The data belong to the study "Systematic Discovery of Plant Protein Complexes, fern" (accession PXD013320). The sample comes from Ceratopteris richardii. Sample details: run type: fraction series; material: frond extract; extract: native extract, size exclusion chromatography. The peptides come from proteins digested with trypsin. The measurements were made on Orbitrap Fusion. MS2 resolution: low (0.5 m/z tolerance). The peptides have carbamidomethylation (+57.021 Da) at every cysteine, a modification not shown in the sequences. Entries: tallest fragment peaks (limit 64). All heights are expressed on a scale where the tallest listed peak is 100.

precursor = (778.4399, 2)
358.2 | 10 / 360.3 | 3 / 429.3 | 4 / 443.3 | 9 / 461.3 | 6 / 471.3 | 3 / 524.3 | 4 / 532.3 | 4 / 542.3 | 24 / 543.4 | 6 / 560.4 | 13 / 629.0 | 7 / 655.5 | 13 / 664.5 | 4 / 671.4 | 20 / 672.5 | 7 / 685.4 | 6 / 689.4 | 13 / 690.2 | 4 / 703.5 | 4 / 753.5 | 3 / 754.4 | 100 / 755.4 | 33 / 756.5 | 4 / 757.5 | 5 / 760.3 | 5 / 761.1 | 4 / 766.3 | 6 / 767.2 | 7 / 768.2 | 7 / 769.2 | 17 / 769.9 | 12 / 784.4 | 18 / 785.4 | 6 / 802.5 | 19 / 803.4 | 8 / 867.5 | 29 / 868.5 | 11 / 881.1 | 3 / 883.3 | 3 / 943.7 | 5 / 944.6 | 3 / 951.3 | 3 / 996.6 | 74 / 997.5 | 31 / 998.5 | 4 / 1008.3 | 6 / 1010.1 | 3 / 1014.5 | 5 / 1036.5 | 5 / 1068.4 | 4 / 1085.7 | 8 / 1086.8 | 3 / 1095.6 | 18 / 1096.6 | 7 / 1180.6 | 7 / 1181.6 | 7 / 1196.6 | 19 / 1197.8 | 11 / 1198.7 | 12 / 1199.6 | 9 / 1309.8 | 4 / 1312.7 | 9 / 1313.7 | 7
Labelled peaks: y3 (358.2); b3 (360.3); b4-H2O (443.3); b4 (461.3); y4 (471.3); y5-H2O (524.3); a5 (532.3); y5 or b5-H2O (542.3); b5 (560.4); y12++ (655.5); b6-H2O (671.4); b6-H2O iso1 (672.5); b6 (689.4); b6 iso1 (690.2); y7 (754.4); y7 iso1 (755.4); precursor-H2O++ (769.2); b7-H2O (784.4); b7-H2O iso1 (785.4); b7 (802.5); b7 iso1 (803.4); y8 (867.5); y8 iso1 (868.5); y9 (996.6); y9 iso1 (997.5); b9 (1014.5); b10 (1085.7); b10 iso1 (1086.8); y10 (1095.6); y10 iso1 (1096.6); b11-H2O (1180.6); y11 (1196.6); y11 iso1 (1197.8); b11 (1198.7); b11 iso1 (1199.6); y12 (1309.8); b12 (1312.7); b12 iso1 (1313.7)
Interpretation: VFLTVELPDAINPK (0.99)
Mods: none
Molecular formula: C73H118N16O21
Mass error: -0.3 ppm
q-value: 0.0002
Source protein: CS domain-containing protein (KP509_15G075800, A0A8T2T4W0)
Protein positions: 16-29
Species: Ceratopteris richardii
Order not shown by the fragments: V1-F2, P8-D9, P13-K14